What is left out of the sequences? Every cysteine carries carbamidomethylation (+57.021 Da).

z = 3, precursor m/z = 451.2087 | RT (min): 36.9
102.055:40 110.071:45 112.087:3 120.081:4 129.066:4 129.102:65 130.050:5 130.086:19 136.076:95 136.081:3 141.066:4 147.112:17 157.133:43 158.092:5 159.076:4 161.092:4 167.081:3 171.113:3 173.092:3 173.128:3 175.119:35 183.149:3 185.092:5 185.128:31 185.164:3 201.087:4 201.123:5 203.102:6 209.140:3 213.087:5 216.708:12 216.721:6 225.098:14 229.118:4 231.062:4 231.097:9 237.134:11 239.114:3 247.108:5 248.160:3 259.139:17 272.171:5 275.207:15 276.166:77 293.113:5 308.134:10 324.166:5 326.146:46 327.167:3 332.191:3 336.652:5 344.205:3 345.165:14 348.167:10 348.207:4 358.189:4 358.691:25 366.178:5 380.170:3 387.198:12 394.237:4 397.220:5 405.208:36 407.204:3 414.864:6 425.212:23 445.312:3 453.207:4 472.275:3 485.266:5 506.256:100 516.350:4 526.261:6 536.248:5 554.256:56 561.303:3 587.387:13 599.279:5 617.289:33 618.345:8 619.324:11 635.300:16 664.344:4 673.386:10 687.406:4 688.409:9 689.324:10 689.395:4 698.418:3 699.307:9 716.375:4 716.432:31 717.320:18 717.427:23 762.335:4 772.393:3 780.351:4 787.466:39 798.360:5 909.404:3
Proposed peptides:
1. TSHVEYETETR [near certain]
PTMs: none
Precursor mass error: -0.7 ppm
Bond coverage: 8 of 10
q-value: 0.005
Neutral mass: 1350.604 Da
Peak labels: 506.256 is y4, 136.076 is imm(Y), 276.166 is y2, 554.256 is b5, 326.146 is b3, 110.071 is imm(H), 102.055 is imm(E), 405.208 is y3, 175.119 is y1, 617.289 is y5-H2O, 425.212 is b4, 717.320 is b6, 259.139 is y2-NH3, 635.300 is y5, 225.098 is internal-SH, 387.198 is y3-H2O, 237.134 is internal-HV, 308.134 is b3-H2O, 348.167 is internal-HVE-H2O, 689.324 is a6, 699.307 is b6-H2O, 231.097 is internal-ET, 526.261 is a5, 203.102 is internal-ET-CO, 397.220 is a4, 366.178 is internal-HVE, 536.248 is b5-H2O, 798.360 is y6, 158.092 is y1-NH3, 201.123 is internal-VE-CO, 213.087 is internal-ET-H2O, 324.166 is internal-SHV, 293.113 is internal-EY, 161.092 is a2, 780.351 is y6-H2O, 229.118 is internal-VE, 453.207 is internal-SHVE, 209.140 is internal-HV-CO, 112.087 is imm(R-NH3), 407.204 is b4-H2O

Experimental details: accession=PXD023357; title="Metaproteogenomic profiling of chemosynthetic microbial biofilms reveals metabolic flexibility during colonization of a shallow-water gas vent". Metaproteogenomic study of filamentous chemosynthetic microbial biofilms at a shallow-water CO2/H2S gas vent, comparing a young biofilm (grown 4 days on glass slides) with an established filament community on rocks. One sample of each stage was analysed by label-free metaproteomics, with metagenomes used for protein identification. Recorded for this sample: organism: microbial mat metagenome (Epsilon- and Gammaproteobacteria); material: filamentous microbial biofilm; setting: shallow-water marine gas vent, about 3 m depth; extract: total protein, Laemmli buffer and urea, in-gel trypsin digest; method: label-free nanoLC-MS/MS, C18, Q Exactive HF, data-dependent acquisition. The protease used was trypsin.